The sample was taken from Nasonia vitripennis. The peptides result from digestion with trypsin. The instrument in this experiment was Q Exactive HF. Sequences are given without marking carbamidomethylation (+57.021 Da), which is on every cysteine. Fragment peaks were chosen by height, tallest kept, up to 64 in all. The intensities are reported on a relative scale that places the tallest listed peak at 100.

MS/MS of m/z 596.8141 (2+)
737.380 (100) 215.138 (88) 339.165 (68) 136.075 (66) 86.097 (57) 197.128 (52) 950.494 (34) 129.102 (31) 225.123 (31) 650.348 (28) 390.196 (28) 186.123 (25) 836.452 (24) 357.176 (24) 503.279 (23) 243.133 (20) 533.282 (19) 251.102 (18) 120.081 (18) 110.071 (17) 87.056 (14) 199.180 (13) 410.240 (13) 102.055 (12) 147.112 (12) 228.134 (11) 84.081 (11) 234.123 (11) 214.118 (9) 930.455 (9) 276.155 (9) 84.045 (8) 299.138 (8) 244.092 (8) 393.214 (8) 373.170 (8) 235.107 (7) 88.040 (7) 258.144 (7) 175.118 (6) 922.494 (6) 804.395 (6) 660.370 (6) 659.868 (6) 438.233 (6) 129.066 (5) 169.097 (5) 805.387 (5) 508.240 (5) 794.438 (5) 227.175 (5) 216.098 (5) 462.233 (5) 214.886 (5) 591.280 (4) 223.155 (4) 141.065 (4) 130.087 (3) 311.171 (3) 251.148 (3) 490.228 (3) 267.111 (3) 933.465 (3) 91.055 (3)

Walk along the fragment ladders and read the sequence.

Precursor neutral mass is 1191.614 Da (m/z 596.8141, charge state 2+).

Take water plus a proton (19.018) as the start and read the y series from the C-terminus:
y1 147.112: +128.094 = K
y2 276.155: +129.043 = E
y3 390.196: +114.041 = N
y4 503.279: +113.083 = L/I
y5 650.348: +147.069 = F
y6 737.380: +87.032 = S
y7 836.452: +99.072 = V
y8 950.494: +114.042 = N
The whole peptide (MH+) lies 242.13 above the last y ion, matching a gap, perhaps E + L/I, or K + N

b ladder, read from the N-terminal end, beginning with a proton (1.007):
b2 243.133: +242.126 = a gap, perhaps E + L/I, or K + N
b3 357.176: +114.043 = N

These steps get as far as <gap 242.126>NVSFLNEK, leaving the gaps open. Each L may be isoleucine.

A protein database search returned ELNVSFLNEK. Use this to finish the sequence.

Gap 242.126 -> EL (242.127)
Its calculated mass is 1191.614 Da, and the precursor gives 1191.614.

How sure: firm, 99%
Peaks accounted for: imm E-H2O 84.045, imm K-NH3 84.081, imm L/I 86.097, imm N 87.056, a1 102.055, imm F 120.081, y1-H2O 129.102, y1-NH3 130.087, y1 147.112, int. NV-CO 186.123, int. NV 214.118, a2 215.138, int. NE-CO 216.098, b2-H2O 225.123, int. LN 228.134, int. SF 235.107, b2 243.133, int. NE 244.092, y2-H2O 258.144, y2 276.155, b3-H2O 339.165, b3 357.176, y3-NH3 373.170, y3 390.196, b4-H2O 438.233, int. SFLN 462.233, y4 503.279, y5 650.348, y6 737.380, y7 836.452, y8-NH3 933.465, y8 950.494